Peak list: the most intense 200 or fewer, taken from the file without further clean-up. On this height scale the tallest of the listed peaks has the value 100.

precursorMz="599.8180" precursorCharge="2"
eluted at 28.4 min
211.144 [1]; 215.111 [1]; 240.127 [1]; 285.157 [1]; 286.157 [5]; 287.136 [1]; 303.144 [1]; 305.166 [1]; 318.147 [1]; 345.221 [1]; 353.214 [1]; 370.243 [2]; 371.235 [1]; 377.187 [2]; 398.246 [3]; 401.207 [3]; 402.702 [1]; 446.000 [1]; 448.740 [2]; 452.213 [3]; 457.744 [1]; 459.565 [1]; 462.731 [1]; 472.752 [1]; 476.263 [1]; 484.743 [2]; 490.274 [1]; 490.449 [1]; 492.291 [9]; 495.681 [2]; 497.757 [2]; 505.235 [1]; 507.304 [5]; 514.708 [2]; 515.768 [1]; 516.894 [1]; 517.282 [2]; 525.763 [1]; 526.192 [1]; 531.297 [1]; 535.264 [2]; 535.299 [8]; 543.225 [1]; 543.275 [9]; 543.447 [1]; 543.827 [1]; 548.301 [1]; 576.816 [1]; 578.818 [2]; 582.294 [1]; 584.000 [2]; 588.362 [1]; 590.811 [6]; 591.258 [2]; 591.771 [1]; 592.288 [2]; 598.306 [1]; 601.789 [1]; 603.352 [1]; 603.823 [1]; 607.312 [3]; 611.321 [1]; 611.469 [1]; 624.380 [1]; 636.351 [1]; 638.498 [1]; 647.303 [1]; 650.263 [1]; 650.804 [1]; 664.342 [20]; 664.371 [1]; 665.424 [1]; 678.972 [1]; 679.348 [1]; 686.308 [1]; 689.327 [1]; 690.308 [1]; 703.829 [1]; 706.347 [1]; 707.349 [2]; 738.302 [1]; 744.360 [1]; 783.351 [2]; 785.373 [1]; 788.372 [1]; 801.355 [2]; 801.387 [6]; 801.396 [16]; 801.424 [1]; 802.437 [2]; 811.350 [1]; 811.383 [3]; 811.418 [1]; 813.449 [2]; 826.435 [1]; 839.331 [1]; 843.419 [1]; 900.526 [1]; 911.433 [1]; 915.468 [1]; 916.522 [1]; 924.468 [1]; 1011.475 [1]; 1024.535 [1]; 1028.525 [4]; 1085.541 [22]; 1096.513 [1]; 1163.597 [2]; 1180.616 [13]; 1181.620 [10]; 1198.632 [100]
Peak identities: 345.221 y3 +GLR, 492.291 y4 +F, 607.312 y5 +D, 664.342 y6 +G, 801.396 y7 +H, 401.207 y7 2+, 457.744 y8 2+ +L, 1028.525 y9 +N, 1085.541 y10 +G, 543.275 y10 2+, 285.157 b3 +IGN, 398.246 b4 +L, 535.299 b5 +H, 707.349 b7 +GD, 911.433 b9 +FG, 1024.535 b10 +L, 647.303 y6-NH3, 448.740 y8-H2O 2+, 517.282 b5-H2O, 689.327 b7-H2O, 690.308 b7-NH3, 370.243 a4, 507.304 a5, 679.348 a7, 590.811 prec-H2O 2+, 1198.632 prec
Leading candidate: IGNLHGDFGLR - 99%
Calculated mass: 1197.6255 Da; Intensity explained: 64%; Backbone bonds with an ion: 10 of 10; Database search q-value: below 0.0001; Source protein: TonB-dependent receptor (CCNA_01021, A0A0H3C6A4); Residues: 697-707; Species: Caulobacter vibrioides; Order taken from the database: none

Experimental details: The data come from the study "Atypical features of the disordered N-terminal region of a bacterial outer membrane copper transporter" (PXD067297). This sample is of Caulobacter vibrioides NA1000 origin. The peptides result from digestion with trypsin. Tandem mass spectra were obtained on timsTOF Pro.